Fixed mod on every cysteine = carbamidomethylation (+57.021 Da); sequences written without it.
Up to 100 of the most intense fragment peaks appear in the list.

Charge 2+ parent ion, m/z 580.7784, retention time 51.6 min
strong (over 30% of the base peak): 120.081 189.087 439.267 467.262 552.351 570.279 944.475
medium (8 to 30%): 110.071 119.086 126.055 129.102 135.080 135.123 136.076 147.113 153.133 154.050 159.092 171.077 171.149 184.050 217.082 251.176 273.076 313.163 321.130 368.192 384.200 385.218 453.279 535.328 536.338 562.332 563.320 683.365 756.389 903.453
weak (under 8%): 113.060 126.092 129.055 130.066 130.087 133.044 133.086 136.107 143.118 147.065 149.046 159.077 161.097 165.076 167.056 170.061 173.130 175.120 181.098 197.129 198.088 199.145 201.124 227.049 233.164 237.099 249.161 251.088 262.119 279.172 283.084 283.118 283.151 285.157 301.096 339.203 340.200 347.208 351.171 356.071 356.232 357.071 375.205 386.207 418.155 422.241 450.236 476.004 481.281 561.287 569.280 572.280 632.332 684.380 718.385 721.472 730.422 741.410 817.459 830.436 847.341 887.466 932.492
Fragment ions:
120.081 → Imm-F
133.044 → Imm-C(cam)
135.123 → y1-H2O
136.107 → y1-NH3
153.133 → y1
159.092 → Imm-W
189.087 → a2
217.082 → b2
262.119 → internal-GGF
313.163 → y2
375.205 → internal-GGFI
384.200 → y3
418.155 → internal-WAC
570.279 → y4
683.365 → y5
830.436 → y6
944.475 → y8
Potential peptides:
1. SEGGFIWACK[+6.0201] | 99%
Molecular formula: C46[13C]6H75N13O15S; Monoisotopic mass: 1159.5428 Da; Precursor mass error: -0.4 ppm; Share of listed intensity explained: 30%; Backbone bonds with an ion: 7 of 9; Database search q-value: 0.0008; Protein's organism: Mus musculus; Stretches of unproven order: S1-E2

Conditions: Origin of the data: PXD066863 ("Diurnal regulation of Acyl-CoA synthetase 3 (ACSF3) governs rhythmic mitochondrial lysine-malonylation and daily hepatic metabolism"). The sample was taken from Mus musculus. Sample conditions: material: liver; genotype: Acsf3 knockdown (sh-Acsf3); time: 21 hour; extract: anti-malonyl-lysine antibody enrichment; spike-in: heavy SILAC liver reference mix. Proteolysis was carried out with trypsin. For these measurements the instrument was Orbitrap Exploris 480 and fragmentation was done by HCD.